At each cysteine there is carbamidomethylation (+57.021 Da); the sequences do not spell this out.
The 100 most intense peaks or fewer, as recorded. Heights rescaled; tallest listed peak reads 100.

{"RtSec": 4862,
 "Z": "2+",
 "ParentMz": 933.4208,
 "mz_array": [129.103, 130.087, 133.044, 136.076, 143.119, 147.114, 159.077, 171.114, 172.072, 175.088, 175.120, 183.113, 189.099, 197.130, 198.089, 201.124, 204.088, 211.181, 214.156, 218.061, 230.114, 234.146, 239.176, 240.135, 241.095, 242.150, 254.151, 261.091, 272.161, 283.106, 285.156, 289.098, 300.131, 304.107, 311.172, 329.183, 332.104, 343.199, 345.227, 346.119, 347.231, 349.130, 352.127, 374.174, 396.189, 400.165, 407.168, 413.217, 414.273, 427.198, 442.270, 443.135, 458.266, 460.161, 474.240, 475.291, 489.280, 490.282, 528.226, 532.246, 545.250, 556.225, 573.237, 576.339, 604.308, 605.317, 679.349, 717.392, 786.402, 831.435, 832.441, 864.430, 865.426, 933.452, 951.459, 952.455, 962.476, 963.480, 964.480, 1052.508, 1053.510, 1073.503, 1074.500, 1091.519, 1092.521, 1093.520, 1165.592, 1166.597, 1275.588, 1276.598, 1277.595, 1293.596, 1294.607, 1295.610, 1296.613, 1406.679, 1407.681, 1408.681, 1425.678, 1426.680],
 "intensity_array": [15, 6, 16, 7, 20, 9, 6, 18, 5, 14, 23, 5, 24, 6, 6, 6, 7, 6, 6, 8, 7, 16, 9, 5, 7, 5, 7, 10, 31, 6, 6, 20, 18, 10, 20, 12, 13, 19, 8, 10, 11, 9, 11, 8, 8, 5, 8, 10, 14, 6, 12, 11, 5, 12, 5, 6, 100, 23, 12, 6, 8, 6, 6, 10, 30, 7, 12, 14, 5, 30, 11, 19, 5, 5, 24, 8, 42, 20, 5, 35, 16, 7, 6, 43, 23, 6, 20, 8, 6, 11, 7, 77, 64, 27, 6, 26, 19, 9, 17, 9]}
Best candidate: GGGCQIW[Oxidation]EMNIDGSGLR - confident
Modifications: oxidation on W7 | Elemental formula: C76H120N24O27S2 | Calculated mass: 1864.8196 Da | Precursor error: +4.0 ppm | Intensity explained: 50% | Cleavages seen: 12 of 16 | Protein: Hydrazine synthase subunit alpha (kuste2861, Q1Q0T2) | Residues: 127-143 | Neutral mass: 1864.827 Da | Order not fixed by the main ion series: G13-S14, G15-L16
Assigned peaks:
489.280 → y5
1293.596 → y11
1294.607 → y11 iso1
1091.519 → y10
962.476 → y9
831.435 → y8
604.308 → y6
1295.610 → y11 iso2
1406.679 → y12
175.120 → y1
490.282 → y5 iso1
1092.521 → y10 iso1
963.480 → y9 iso1
1407.681 → y12 iso1
133.044 → imm. C(cam)
717.392 → y7
332.104 → b4
460.161 → b5
443.135 → b5-17
832.441 → y8 iso1
346.119 → internal-GCQ
304.107 → a4
1408.681 → y12 iso2
345.227 → y3
605.317 → y6 iso1
1073.503 → y10-18
1074.500 → y10-18 iso1
1275.588 → y11-18
1093.520 → y10 iso2
1296.613 → y11 iso3
556.225 → b6-17
172.072 → b3
964.480 → y9 iso2

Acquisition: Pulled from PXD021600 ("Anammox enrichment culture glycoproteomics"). Species listed for the study: Candidatus Kuenenia stuttgartensis and Candidatus Brocadia sapporoensis. Sample conditions: material: enrichment culture biomass. Proteolysis was carried out with trypsin. Precursors were fragmented using HCD; instrument: Q Exactive.